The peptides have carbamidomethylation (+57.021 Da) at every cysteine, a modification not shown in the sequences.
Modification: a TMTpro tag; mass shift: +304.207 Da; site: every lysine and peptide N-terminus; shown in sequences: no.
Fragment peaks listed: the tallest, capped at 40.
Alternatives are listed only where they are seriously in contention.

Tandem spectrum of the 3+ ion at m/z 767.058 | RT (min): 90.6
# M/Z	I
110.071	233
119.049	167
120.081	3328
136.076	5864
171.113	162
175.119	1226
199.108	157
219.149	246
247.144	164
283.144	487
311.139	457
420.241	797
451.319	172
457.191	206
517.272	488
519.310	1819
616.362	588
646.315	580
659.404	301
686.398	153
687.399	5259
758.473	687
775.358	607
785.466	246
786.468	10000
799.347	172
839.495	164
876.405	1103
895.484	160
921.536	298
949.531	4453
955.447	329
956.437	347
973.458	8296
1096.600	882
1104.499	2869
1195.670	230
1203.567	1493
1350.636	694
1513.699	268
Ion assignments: y1+ +R at 175.119, y4+ +NID at 517.272, y5+ +E at 646.315, y6+ +E at 775.358, y7+ +T at 876.405, y8+ +P at 973.458, y9+ +M at 1104.499, y10+ +V at 1203.567, y11+ +F at 1350.636, y12+ +Y at 1513.699, b1+ +D at 420.241, b2+ +V at 519.310, b3+ +P at 616.362, b4+ +A at 687.399, b5+ +V at 786.468, b6+ +Y at 949.531, b7+ +F at 1096.600, b8+ +V at 1195.670, y8-H2O+ at 955.447, y8-NH3+ at 956.437, a4+ at 659.404, a5+ at 758.473, a6+ at 921.536, int. AV at 171.113, int. PT at 199.108, int. FV-CO at 219.149, int. FV at 247.144, int. YF-CO at 283.144, int. YF at 311.139, int. PTEE at 457.191, imm(F) at 120.081, imm(Y) at 136.076
Top candidate: DVPAVYFVMPTEENIDR (prob. 99%)
Formula: C97[13C]7H160N22[15N]2O32S
Bonds covered: 14 of 16
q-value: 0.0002
Taxon: Rattus norvegicus
Order taken from the database: N14-D16

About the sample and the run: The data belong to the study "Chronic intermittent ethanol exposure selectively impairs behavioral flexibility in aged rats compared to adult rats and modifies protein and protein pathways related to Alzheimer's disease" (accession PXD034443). Biological source: Rattus norvegicus. Sample conditions: material: hippocampus; time: aged (70 weeks old at start); tmt mix: ethanol gavage and water gavage rats; fraction: 22. Peptides were generated by digestion with trypsin. The peptides were measured on Q Exactive HF.